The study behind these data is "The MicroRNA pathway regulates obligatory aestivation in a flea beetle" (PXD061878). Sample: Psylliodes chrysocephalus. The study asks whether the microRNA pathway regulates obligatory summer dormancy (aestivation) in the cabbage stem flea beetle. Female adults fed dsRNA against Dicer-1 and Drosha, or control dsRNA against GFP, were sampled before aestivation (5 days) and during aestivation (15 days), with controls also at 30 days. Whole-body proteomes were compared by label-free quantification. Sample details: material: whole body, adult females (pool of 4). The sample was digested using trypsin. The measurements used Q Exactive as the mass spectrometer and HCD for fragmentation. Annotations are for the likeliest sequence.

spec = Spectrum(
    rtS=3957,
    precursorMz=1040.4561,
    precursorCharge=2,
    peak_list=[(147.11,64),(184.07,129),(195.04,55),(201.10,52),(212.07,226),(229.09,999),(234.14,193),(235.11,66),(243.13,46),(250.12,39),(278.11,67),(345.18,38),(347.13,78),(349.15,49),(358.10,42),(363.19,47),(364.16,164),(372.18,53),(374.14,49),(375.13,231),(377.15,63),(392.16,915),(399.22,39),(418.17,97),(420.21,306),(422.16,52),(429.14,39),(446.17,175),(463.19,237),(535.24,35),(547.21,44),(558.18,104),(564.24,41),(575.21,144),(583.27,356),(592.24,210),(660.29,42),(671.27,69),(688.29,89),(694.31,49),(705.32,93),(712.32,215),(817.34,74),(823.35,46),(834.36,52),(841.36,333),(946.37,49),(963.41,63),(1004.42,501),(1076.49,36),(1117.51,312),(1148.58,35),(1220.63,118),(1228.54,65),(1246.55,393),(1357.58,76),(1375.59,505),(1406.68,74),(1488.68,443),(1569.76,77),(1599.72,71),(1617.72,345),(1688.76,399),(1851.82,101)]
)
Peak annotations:
ion	m/z
y1	147.11
a2	201.10
b2-NH3	212.07
b2	229.09
y2	234.14
int YA	235.11
int EL	243.13
int NY-CO	250.12
int NY	278.11
y3-H2O	345.18
int NYA	349.15
y3	363.19
int ELE	372.18
b3-H2O	374.14
b3-NH3	375.13
b3	392.16
y4	420.21
int YEE	422.16
b4-NH3	446.17
b4	463.19
int EELY	535.24
a5	564.24
b5-NH3	575.21
y5	583.27
b5	592.24
y11^2	688.29
y6-H2O	694.31
b6	705.32
y6	712.32
b7-NH3	817.34
y7-H2O	823.35
b7	834.36
y7	841.36
b8-NH3	946.37
b8	963.41
y8	1004.42
b9	1076.49
y9	1117.51
y10-H2O	1228.54
y10	1246.55
y11-H2O	1357.58
y11	1375.59
y12	1488.68
y13-H2O	1599.72
y13	1617.72
y14	1688.76
y15	1851.82
Call: NNYAELEELYEEYGESK (confidence 99%)
Chemical formula: C91H130N20O36
Calculated monoisotopic mass: 2078.8957 Da
Mass error: +1.0 ppm
Matched intensity: 88%
Backbone bonds with an ion: 15 of 16
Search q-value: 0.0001
Organism: Psylliodes chrysocephalus